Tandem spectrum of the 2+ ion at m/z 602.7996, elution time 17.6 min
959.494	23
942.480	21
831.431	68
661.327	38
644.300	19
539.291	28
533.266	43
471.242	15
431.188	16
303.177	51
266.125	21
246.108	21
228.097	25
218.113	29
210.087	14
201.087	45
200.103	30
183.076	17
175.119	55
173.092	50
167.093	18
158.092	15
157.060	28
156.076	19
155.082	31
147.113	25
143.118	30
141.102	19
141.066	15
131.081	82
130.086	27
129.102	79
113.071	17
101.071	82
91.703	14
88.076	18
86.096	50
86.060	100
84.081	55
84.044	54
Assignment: (+57.02)-TSQGLQTEQR (prob. 0.70); else none of these (prob. 0.30)
Precursor neutral mass: 1203.585 Da
What each peak is:
959.494	23 y8
942.480	21 ?
831.431	68 y7
661.327	38 y5
644.300	19 y5-NH3
539.291	28 ?
533.266	43 y4
471.242	15 y8-H2O^2
431.188	16 b4
303.177	51 y2
266.125	21 ?
246.108	21 b2
228.097	25 b2-H2O
218.113	29 a2
210.087	14 ?
201.087	45 ?
200.103	30 ?
183.076	17 ?
175.119	55 y1
173.092	50 ?
167.093	18 ?
158.092	15 y1-NH3
157.060	28 ?
156.076	19 ?
155.082	31 ?
147.113	25 ?
143.118	30 ?
141.102	19 ?
141.066	15 ?
131.081	82 a1
130.086	27 ?
129.102	79 ?
113.071	17 ?
101.071	82 Imm-Q
91.703	14 ?
88.076	18 ?
86.096	50 Imm-L/I
86.060	100 ?
84.081	55 ?
84.044	54 Imm-E-H2O

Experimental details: Sample details: genotype: wild type. The peptides result from digestion with trypsin. Fragment ions were generated by HCD.